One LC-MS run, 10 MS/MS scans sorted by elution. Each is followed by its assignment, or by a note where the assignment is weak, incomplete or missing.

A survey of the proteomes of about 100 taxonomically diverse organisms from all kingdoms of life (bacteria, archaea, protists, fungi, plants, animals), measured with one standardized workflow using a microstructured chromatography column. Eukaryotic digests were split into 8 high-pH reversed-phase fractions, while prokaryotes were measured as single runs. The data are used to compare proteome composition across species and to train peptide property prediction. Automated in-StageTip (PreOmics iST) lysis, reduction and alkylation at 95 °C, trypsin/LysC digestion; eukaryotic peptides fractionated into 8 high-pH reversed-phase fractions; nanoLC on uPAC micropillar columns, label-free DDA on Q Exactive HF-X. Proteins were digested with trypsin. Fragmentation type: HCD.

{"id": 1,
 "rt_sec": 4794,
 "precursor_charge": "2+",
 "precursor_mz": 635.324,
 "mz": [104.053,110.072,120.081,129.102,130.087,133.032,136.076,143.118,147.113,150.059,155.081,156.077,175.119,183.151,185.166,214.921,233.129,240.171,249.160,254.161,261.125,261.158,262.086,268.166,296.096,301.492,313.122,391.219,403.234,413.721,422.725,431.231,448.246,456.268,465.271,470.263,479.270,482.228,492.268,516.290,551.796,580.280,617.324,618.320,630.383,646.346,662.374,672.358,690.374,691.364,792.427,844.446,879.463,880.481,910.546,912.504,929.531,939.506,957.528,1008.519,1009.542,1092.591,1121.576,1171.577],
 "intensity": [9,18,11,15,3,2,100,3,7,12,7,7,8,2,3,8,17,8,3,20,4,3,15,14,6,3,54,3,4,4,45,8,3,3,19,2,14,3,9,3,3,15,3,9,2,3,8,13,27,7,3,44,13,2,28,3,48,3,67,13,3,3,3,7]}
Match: RPHTPTPGIYM
How sure: 99%
Other contenders: none close
Mods: none
Ions assigned: imm(M) 104.053 | imm(H) 110.072 | imm(Y) 136.076 | y1 150.059 | PG internal 155.081 | b2 254.161 | PGI internal 268.166 | y2 313.122 | b3 391.219 | b8-H2O++ 413.721 | b8++ 422.725 | PGIY internal 431.231 | b9-H2O++ 470.263 | b9++ 479.270 | b4 492.268 | b10-H2O++ 551.796 | y5 580.280 | a6 662.374 | b6-H2O 672.358 | b6 690.374 | b8 844.446 | a9 929.531 | b9 957.528

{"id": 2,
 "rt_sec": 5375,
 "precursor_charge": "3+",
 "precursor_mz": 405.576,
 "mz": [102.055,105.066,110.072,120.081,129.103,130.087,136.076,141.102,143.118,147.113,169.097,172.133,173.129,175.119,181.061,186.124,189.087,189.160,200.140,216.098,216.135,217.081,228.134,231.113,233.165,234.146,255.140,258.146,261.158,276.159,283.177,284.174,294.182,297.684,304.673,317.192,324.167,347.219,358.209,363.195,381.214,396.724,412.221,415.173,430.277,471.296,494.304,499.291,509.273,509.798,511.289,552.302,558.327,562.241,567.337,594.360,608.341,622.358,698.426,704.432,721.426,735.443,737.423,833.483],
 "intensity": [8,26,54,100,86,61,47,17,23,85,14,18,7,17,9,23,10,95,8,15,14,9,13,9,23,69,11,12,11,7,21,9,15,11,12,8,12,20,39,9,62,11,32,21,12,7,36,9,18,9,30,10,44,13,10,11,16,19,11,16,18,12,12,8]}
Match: VPK(cam)EPLIFSK
How sure: 70%
Other contenders: other (confidence 30%)
Ions assigned: imm(E) 102.055 | imm(F) 120.081 | y1-H2O 129.103 | y1-NH3 130.087 | y1 147.113 | y2-H2O 216.135 | y2 234.146 | b5++ 304.673 | y3 381.214 | PK(cam)E internal 412.221 | PLIF internal 471.296 | y4 494.304 | PK(cam)EP internal 509.273 | y8++ 509.798 | b4 511.289 | y9++ 558.327 | b5 608.341 | PK(cam)EPL internal 622.358 | y6 704.432 | b6 721.426 | PK(cam)EPLI internal 735.443 | y7 833.483

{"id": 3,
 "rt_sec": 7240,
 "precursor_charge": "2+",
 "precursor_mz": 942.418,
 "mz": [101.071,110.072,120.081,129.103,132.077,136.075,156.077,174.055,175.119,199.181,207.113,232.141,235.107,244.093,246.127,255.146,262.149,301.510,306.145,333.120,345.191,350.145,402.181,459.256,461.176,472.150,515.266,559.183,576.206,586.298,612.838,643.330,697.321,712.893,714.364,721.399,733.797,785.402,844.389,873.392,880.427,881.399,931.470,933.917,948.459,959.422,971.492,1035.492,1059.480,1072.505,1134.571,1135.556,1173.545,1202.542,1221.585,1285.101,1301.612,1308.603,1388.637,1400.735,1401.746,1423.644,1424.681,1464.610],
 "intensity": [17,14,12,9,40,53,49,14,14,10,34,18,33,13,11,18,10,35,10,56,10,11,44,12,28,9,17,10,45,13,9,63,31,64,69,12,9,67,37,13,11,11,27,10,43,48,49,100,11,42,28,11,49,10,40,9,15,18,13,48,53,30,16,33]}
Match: NW(diox)QDSSVSYAAGALM(ox)VH
How sure: 90%
Other contenders: none close
Mods: dioxidation on W2 and oxidation on M15; Protein: Protein MEMO1 (MEMO1, A0A8V0XXE6); Species: Gallus gallus
Ions assigned: imm(Q) 101.071 | imm(H) 110.072 | imm(Y) 136.075 | y1 156.077 | YA-CO internal 207.113 | YA internal 235.107 | QD internal 244.093 | y2 255.146 | YAA internal 306.145 | b2 333.120 | y3 402.181 | b3 461.176 | y4 515.266 | b4-NH3 559.183 | b4 576.206 | y5 586.298 | y6 643.330 | y7 714.364 | y8-CH4SO 721.399 | y8 785.402 | precursor-NH3++ 933.917 | y9 948.459 | y10-CH4SO 971.492 | y10 1035.492 | y11 1134.571 | y12 1221.585 | y13 1308.603 | y14 1423.644

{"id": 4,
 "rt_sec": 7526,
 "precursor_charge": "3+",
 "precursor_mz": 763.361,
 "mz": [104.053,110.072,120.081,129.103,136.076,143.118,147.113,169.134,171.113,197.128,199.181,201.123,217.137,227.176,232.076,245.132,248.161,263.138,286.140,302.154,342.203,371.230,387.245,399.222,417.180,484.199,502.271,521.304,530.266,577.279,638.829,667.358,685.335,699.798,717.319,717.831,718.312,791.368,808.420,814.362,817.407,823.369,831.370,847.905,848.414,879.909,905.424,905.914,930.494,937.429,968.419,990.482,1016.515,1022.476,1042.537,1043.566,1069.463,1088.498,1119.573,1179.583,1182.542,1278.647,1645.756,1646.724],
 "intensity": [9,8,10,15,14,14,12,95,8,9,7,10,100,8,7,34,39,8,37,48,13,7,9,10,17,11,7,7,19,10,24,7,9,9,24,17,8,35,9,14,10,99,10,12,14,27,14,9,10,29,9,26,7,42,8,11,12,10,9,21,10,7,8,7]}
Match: IMGLDLPDGGHLTHGYM(diox)SDVK
How sure: 85%
Other contenders: other (confidence 15%)
Mods: dioxidation on M17
Ions assigned: imm(M) 104.053 | imm(H) 110.072 | y1-H2O 129.103 | imm(Y) 136.076 | GL-CO internal 143.118 | y1 147.113 | GL internal 171.113 | a2 217.137 | b2 245.132 | GLD internal 286.140 | b3 302.154 | LDL internal 342.203 | GLDL internal 399.222 | MGLD internal 417.180 | a5 502.271 | b5 530.266 | y13++ 717.319 | y15-H2O++ 814.362 | y15++ 823.369 | y16++ 879.909 | y17++ 937.429 | y8 968.419 | y19++ 1022.476 | y9 1069.463 | y10 1182.542

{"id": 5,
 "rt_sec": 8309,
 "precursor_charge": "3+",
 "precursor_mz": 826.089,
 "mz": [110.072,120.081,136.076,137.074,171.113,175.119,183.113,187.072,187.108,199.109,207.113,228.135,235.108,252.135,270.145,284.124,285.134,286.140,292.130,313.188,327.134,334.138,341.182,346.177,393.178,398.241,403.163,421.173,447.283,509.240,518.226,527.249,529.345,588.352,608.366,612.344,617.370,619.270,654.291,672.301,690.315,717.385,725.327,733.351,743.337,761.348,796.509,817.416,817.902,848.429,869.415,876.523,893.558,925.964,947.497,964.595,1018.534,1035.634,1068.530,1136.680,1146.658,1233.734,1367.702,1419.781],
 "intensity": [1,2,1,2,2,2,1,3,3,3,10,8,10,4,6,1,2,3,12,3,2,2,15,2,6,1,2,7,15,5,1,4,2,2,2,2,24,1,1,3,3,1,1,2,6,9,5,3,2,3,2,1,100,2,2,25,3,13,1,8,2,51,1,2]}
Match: GAVIGIDLGTTNSC(cam)VAVMEGK(cam)QAK
How sure: 25%
Other contenders: GAVIGIDLGTTNSC(cam)VAVMEGKQAK(cam) (confidence 10%); other (confidence 65%)
The site of the modification is ambiguous.
Ions assigned under the best match: b3 228.135 | b5 398.241 | y5 588.352 | y6 717.385 | y7 848.429 | y16++ 869.415 | y17++ 925.964 | y8 947.497 | y9 1018.534 | y20++ 1068.530

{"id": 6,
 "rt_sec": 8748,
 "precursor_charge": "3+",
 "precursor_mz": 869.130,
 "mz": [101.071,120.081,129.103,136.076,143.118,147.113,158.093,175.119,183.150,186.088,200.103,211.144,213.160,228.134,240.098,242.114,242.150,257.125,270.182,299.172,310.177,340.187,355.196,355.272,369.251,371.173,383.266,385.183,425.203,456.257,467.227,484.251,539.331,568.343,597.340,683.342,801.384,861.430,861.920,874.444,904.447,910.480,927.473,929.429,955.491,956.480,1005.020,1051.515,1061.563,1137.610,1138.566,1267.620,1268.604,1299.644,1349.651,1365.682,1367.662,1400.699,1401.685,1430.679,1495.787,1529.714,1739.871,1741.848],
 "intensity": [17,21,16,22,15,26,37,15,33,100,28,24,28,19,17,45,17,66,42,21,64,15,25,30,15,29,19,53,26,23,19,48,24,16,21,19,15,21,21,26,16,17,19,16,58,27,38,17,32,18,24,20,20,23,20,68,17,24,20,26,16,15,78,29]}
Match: NAAQVLVGIPLETGQK(cam)QYNVDYK
How sure: 70%
Other contenders: other (confidence 30%)
Ions assigned: imm(Q) 101.071 | y1-H2O 129.103 | imm(Y) 136.076 | y1 147.113 | a2 158.093 | IP-CO internal 183.150 | b2 186.088 | AQ internal 200.103 | IP internal 211.144 | VL internal 213.160 | QV internal 228.134 | b3-NH3 240.098 | b3 257.125 | LVG internal 270.182 | AQV internal 299.172 | y2 310.177 | PLE internal 340.187 | VLVG internal 369.251 | LVGI internal 383.266 | b4 385.183 | y3 425.203 | a5 456.257 | b5-NH3 467.227 | b5 484.251 | b6 597.340 | y6 801.384 | y14-H2O++ 861.430 | y14-NH3++ 861.920 | y7 929.429 | y16++ 955.491 | y17++ 1005.020 | y18++ 1061.563 | y10 1299.644 | y11 1400.699 | y12 1529.714 | y14 1739.871

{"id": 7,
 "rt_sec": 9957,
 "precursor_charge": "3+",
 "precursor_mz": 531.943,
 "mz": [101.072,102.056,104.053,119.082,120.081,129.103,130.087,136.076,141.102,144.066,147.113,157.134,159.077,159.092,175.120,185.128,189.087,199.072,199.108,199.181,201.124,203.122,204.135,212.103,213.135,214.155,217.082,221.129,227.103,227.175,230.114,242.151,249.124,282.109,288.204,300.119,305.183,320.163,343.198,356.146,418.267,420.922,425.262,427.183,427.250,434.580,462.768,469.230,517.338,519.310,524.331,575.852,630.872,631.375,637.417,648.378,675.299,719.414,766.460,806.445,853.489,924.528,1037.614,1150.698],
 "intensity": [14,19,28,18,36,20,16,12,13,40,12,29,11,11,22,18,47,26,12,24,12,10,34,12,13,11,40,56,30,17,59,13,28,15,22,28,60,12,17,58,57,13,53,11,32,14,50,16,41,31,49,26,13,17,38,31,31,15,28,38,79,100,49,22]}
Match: unknown

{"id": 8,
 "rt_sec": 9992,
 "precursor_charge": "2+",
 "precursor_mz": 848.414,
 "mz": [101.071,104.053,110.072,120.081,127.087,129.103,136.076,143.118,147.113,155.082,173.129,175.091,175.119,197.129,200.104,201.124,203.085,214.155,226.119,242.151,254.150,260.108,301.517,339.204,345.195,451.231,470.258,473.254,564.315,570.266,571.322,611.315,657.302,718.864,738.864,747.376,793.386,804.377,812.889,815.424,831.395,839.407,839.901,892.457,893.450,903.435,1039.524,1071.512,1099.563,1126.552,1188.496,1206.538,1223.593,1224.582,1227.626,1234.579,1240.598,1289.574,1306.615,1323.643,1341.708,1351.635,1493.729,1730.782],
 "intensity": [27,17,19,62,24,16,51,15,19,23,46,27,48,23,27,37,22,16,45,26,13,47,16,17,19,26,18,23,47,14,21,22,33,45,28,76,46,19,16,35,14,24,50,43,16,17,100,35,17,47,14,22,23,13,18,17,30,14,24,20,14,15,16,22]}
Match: AMGIT(-h2o)NSFVNDIFER
How sure: 90%
Other contenders: none close
Mods: dehydration on T5
Ions assigned: imm(M) 104.053 | imm(F) 120.081 | a2 175.091 | y1 175.119 | IT(-h2o) internal 197.129 | b2 203.085 | GIT(-h2o) internal 254.150 | b3 260.108 | y3 451.231 | y4 564.315 | b6 570.266 | b7 657.302 | y12++ 718.864 | y13-NH3++ 738.864 | y13++ 747.376 | y6 793.386 | b8 804.377 | y14++ 812.889 | precursor-H2O++ 839.407 | precursor-NH3++ 839.901 | y7 892.457 | b9 903.435 | y8 1039.524 | y9 1126.552 | y10 1240.598 | y11-NH3 1306.615 | y11 1323.643 | y13 1493.729

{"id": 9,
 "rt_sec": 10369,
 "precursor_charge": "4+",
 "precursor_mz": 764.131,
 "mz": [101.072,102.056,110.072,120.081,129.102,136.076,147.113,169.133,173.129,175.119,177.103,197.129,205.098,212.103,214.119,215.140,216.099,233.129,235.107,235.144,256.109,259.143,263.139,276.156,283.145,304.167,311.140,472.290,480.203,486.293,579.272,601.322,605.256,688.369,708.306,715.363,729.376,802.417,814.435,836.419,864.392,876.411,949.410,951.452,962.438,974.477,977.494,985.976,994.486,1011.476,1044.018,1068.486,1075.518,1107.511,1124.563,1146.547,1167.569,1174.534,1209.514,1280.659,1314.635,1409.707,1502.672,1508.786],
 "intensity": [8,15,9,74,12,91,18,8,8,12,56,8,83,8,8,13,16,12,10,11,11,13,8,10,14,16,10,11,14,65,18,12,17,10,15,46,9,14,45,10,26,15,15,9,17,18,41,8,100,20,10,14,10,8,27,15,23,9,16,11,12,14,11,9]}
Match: ADH(cam)QPLTEASYVNIPTIALC(cam)NTDSPLR
How sure: 20%
Other contenders: ADHQPLTE(cam)ASYVNIPTIALC(cam)NTDSPLR (confidence 5%); other (confidence 75%)
The site of the modification is ambiguous.
Ions assigned under the best match: imm(Q) 101.072 | imm(E) 102.056 | imm(H) 110.072 | imm(Y) 136.076 | y1 175.119 | y4 472.290 | y6 688.369 | y13++ 729.376 | y7 802.417 | y8 962.438 | y9 1075.518 | b10 1107.511 | y10 1146.547

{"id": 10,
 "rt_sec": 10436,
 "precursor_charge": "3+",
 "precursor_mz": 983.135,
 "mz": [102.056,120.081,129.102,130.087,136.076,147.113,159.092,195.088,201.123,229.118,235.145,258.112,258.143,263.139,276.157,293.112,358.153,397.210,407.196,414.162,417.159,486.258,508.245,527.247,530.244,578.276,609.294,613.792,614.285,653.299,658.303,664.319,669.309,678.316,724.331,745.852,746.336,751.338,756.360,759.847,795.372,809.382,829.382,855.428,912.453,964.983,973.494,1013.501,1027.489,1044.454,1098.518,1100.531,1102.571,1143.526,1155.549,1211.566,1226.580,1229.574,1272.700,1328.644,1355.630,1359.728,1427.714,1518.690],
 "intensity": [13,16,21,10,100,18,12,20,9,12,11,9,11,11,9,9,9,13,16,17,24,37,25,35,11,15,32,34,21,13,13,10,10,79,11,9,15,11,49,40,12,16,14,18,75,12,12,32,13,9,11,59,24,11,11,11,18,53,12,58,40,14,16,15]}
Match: DPSNIKWADAGAEYVVESTGVFTTMEK isolated at M+2
How sure: 99%
Other contenders: none close
Mods: none; Protein: Glyceraldehyde-3-phosphate dehydrogenase (GAPDH, P00356); Species: Gallus gallus
Ions assigned: imm(E) 102.056 | imm(F) 120.081 | y1-H2O 129.102 | y1-NH3 130.087 | imm(Y) 136.076 | y1 147.113 | imm(W) 159.092 | VE-CO internal 201.123 | VE internal 229.118 | YV-CO internal 235.145 | y2-H2O 258.143 | YV internal 263.139 | y2 276.157 | EY internal 293.112 | y3 407.196 | b4 414.162 | y4 508.245 | b5 527.247 | b11++ 578.276 | y5 609.294 | b12++ 613.792 | b13-H2O++ 669.309 | b13++ 678.316 | b14-NH3++ 751.338 | y6 756.360 | b14++ 759.847 | b15++ 809.382 | y7 855.428 | b8 912.453 | y9 1013.501 | b9 1027.489 | b10 1098.518 | y10 1100.531 | b11 1155.549 | y11-H2O 1211.566 | b12 1226.580 | y11 1229.574 | y12 1328.644 | b13 1355.630 | y13 1427.714 | b14 1518.690